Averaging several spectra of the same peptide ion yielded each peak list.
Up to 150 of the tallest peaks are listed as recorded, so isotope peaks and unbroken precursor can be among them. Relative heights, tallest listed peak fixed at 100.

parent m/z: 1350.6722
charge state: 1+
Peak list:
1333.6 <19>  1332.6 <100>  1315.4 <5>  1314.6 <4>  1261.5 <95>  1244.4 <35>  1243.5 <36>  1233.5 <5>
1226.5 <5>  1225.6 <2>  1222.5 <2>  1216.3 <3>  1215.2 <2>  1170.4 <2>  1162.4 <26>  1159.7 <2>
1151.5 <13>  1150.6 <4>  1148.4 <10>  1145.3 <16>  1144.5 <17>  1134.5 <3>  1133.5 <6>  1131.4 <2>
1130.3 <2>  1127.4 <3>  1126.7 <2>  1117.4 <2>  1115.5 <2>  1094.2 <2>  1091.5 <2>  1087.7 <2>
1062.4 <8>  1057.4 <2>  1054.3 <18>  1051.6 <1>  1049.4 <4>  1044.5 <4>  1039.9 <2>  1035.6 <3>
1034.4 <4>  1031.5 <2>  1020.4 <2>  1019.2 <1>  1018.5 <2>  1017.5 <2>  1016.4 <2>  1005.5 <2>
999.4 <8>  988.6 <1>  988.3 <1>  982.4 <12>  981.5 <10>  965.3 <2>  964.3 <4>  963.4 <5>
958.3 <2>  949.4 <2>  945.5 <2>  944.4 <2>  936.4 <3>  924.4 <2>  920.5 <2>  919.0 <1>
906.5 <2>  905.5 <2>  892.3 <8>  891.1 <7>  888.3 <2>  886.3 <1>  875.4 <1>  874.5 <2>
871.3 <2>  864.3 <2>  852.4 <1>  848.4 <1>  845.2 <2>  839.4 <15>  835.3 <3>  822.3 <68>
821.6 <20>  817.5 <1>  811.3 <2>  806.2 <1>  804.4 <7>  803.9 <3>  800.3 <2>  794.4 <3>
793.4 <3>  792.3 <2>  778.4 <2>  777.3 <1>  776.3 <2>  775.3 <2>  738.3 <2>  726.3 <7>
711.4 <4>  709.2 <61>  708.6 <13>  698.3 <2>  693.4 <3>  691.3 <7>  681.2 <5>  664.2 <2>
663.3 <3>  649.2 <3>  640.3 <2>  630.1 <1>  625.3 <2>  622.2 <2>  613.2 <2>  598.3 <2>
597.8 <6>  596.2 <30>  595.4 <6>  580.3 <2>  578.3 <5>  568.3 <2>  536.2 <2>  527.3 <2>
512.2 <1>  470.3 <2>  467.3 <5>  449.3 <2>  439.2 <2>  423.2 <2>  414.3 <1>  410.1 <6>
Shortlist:
- QAGLGGEIIC(+57.02)YVA | 99%
Modifications: carbamidomethylation on C10
Formula: C59H95N15O19S
Theoretical neutral mass: 1349.6649 Da
Intensity explained: 53%
Bond coverage: 4 of 12
Source protein: Small ribosomal subunit protein uS8 (rpsH, P0A7W7)
Organism: Escherichia coli
Annotated peaks: 596.2 = b7-17; 709.2 = b8-17; 822.3 = b9-17; 839.4 = b9; 981.5 = b10-18 or y9; 982.4 = b10-17; 1144.5 = b11-18; 1151.5 = y11; 1162.4 = b11; 1243.5 = b12-18; 1261.5 = b12; 1332.6 = prec-18

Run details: The sample analysed here came from Escherichia coli. The spectra were recorded with CID fragmentation. Fragment m/z values are accurate only to about 0.5.